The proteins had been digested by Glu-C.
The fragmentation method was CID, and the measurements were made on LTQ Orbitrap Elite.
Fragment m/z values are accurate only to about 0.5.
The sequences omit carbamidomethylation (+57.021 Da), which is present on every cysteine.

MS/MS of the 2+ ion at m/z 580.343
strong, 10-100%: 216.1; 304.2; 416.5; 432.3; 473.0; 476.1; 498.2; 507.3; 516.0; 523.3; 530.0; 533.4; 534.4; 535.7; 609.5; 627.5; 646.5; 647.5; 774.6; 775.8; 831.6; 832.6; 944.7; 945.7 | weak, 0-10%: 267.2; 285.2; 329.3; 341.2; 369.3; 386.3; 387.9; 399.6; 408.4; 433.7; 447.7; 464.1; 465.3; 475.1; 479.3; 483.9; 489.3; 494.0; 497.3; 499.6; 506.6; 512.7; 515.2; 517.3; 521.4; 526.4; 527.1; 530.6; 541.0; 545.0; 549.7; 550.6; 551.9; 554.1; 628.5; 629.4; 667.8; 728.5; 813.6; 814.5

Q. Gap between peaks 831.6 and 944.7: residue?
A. Gap of 113.1 observed, consistent with residue mass 113.1 for leucine or isoleucine (L/I).

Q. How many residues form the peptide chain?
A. The peptide has 10 residues.

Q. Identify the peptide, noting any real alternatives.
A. TNLGKLTKRE 99%

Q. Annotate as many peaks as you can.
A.
m/z 304.2: y2 +RE
m/z 432.3: y3 +K
m/z 533.4: y4 +T
m/z 646.5: y5 +L
m/z 774.6: y6 +K
m/z 387.9: y6 2+
m/z 831.6: y7 +G
m/z 416.5: y7 2+
m/z 944.7: y8 +L
m/z 473.0: y8 2+
m/z 530.0: y9 2+ +N
m/z 216.1: b2 +TN
m/z 329.3: b3 +L
m/z 386.3: b4 +G
m/z 627.5: b6 +KL
m/z 728.5: b7 +T
m/z 813.6: y7-H2O
m/z 814.5: y7-NH3
m/z 369.3: b4-NH3
m/z 497.3: b5-NH3
m/z 609.5: b6-H2O
m/z 534.4: y4 iso1
m/z 647.5: y5 iso1
m/z 832.6: y7 iso1
m/z 945.7: y8 iso1